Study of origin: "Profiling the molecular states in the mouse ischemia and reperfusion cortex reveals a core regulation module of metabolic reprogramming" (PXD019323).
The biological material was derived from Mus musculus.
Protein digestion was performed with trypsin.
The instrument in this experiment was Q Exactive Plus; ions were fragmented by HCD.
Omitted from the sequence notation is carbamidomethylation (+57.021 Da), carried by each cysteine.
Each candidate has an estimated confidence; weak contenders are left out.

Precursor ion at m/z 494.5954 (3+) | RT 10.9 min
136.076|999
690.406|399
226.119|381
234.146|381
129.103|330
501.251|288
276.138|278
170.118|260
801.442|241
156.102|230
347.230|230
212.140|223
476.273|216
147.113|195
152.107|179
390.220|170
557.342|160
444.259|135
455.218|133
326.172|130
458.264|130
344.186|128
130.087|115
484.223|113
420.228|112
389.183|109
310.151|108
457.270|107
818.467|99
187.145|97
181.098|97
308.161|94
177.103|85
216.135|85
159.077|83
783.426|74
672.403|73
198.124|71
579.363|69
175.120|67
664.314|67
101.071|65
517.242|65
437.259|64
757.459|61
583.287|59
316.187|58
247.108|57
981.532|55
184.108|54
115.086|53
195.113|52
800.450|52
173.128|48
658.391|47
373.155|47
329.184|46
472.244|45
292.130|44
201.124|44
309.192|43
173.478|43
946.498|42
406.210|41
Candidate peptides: {"KM[+15.9949]PQYQK[+86.0368]ELSK": "90%"}
Modifications: oxidation on M2 and hydroxyisobutyrylation on K7
Molecular formula: C65H108N16O21S
Theoretical neutral mass: 1480.7596 Da
Share of listed intensity explained: 64%
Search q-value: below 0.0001
Source protein: Syntaxin-binding protein 1 (Stxbp1, O08599)
Stretches of unproven order: K1-M2, P3-Q4
Peak identities: 147.11 [y1], 234.15 [y2], 347.23 [y3], 476.27 [y4], 690.41 [y5], 818.47 [y6], 981.53 [y7], 276.14 [b2], 501.25 [b4], 664.31 [b5], 129.10 [y1-H2O], 130.09 [y1-NH3], 216.14 [y2-H2O], 458.26 [y4-H2O], 800.45 [y6-H2O], 801.44 [y6-NH3], 212.14 [b2-CH4SO], 309.19 [b3-CH4SO], 484.22 [b4-NH3], 173.13 [int. LS-CO], 198.12 [int. PQ-CO], 201.12 [int. LS], 226.12 [int. PQ], 292.13 [int. QY], 373.16 [int. M[+15.9949]PQ], 389.18 [int. PQY], 457.27 [int. K[+86.0368]EL], 472.24 [int. QK[+86.0368]E], 517.24 [int. PQYQ], 101.07 [immonium Q], 136.08 [immonium Y]